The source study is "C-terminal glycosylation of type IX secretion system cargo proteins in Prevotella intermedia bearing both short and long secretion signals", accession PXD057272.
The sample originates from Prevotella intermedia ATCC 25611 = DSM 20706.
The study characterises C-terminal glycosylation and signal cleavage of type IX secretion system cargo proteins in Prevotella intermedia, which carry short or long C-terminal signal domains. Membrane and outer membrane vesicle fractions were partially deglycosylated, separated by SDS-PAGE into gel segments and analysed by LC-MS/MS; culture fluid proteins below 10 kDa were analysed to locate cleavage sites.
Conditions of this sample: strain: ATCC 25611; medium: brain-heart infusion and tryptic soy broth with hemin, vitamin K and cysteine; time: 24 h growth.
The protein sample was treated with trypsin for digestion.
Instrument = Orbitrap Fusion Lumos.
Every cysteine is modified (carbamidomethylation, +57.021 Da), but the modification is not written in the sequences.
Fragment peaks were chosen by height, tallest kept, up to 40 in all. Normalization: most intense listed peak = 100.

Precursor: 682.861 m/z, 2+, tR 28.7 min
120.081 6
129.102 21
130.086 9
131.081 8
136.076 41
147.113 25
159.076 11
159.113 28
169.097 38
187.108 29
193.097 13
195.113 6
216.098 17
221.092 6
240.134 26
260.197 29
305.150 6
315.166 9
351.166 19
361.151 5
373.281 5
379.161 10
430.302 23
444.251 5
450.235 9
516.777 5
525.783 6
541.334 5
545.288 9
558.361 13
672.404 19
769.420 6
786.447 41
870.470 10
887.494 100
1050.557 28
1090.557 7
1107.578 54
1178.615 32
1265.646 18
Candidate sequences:
1) VSAGYTNNQGILK (99%)
Modifications: none
Chemical formula: C59H97N17O20
Intensity explained: 94%
Bond coverage: 12 of 12
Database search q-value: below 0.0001
Observed mass: 1363.707 Da
Order not fixed by the main ion series: none
Assignments:
y1-H2O: 129.102
y1-NH3: 130.086
internal-SA-CO: 131.081
immonium Y: 136.076
y1: 147.113
internal-SA: 159.076
a2: 159.113
b2-H2O: 169.097
b2: 187.108
internal-GY-CO: 193.097
internal-TN: 216.098
internal-GY: 221.092
b3-H2O: 240.134
y2: 260.197
b4: 315.166
internal-YTN-H2O: 361.151
y3: 373.281
internal-YTN: 379.161
y4: 430.302
y8^2: 444.251
y9-H2O^2: 516.777
y9^2: 525.783
y5-NH3: 541.334
y10-H2O^2: 545.288
y5: 558.361
y6: 672.404
y7-NH3: 769.420
y7: 786.447
y8-NH3: 870.470
y8: 887.494
y9: 1050.557
y10-NH3: 1090.557
y10: 1107.578
y11: 1178.615
y12: 1265.646